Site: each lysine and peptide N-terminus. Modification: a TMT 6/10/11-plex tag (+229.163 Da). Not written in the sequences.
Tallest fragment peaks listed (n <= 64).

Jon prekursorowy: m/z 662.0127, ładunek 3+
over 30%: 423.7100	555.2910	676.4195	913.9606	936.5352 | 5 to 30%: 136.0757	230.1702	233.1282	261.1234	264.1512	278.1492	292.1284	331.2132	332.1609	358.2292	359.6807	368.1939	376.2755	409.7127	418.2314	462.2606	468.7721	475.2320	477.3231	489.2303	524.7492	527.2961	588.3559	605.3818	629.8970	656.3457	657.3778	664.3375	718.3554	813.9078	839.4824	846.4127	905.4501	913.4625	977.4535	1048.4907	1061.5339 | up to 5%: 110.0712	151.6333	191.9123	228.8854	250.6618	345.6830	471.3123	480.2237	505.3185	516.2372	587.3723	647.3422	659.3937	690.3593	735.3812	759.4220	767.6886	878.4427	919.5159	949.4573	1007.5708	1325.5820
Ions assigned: 376.2755 y_1 +K; 477.3231 y_2 +T; 605.3818 y_3 +Q; 676.4195 y_4 +A; 839.4824 y_5 +Y; 936.5352 y_6 +P; 468.7721 y_6++; 1007.5708 y_7 +A; 418.2314 b_2 +GM; 555.2910 b_3 +H; 278.1492 b_3++; 718.3554 b_4 +Y; 359.6807 b_4++; 846.4127 b_5 +Q; 423.7100 b_5++; 977.4535 b_6 +M; 489.2303 b_6++; 1048.4907 b_7 +A; 524.7492 b_7++; 587.3723 y_3-H2O; 588.3559 y_3-NH3; 659.3937 y_4-NH3; 919.5159 y_6-NH3; 480.2237 b_6-H2O++; 516.2372 b_7-NH3++; 527.2961 a_3; 690.3593 a_4; 949.4573 a_6; 233.1282 int PY-CO; 261.1234 int PY; 292.1284 int YQ; 332.1609 int APY; 110.0712 immonium H; 136.0757 immonium Y; 230.1702 cleaved tag
Best hit: GMHYQMAPYAQTK 99%
Mods: only the fixed ones
Chemical formula: C83[13C]8H140N20[15N]2O23S2
Explained intensity: 73%
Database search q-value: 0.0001
Observed mass: 1983.016 Da

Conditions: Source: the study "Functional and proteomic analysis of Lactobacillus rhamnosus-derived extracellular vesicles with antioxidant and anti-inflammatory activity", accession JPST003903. Sample origin: Lacticaseibacillus rhamnosus. Recorded for this sample: strain: BS-Pro-8 (KCTC 15876BP); material: bacterial vesicles (extracellular vesicles and cell-derived vesicles, pooled); method: TMT 6-plex, nano-LC C18, Orbitrap Exploris 480; tmt channels: extracellular vesicles and cell-derived vesicles. Proteins were digested with trypsin. Spectra were acquired by HCD fragmentation.